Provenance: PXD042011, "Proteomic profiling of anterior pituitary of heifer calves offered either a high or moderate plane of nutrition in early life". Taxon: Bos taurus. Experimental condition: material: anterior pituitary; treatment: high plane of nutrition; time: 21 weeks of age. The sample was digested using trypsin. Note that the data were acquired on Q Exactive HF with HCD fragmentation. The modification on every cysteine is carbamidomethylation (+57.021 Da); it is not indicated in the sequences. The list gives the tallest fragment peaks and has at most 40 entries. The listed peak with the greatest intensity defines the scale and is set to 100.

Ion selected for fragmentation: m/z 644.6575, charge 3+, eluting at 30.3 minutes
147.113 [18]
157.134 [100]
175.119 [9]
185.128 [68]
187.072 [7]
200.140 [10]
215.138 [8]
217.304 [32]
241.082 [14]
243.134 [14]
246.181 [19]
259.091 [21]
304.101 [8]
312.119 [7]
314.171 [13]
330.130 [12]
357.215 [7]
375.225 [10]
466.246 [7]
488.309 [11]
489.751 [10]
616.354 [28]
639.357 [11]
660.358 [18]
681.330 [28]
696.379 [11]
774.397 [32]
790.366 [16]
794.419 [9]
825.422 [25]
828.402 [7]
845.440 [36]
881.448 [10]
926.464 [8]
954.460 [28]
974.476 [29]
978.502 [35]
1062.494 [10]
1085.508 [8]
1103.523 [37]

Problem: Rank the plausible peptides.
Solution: LRGPSGAGEEPSLSQYQR
Estimated confidence: 99%
Other contenders: none found

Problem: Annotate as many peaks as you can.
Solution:
y8+: 978.502
b10+: 954.460
y5+: 681.330
b9+: 825.422
b7+: 639.357
b8+: 696.379
y7+: 881.448
y8++: 489.751
y6+: 794.419
y1+: 175.119
a10+: 926.464
y3+: 466.246
Likely also present: ALEEANGDLEVK (2+, m/z 644.32): y1+ 147.113, b2+ 185.128, y2+ 246.181, b3+ 314.171, y3+ 375.225, y4+ 488.309, y6+ 660.358, y7+ 774.397, y8+ 845.440, y9+ 974.476, y10+ 1103.523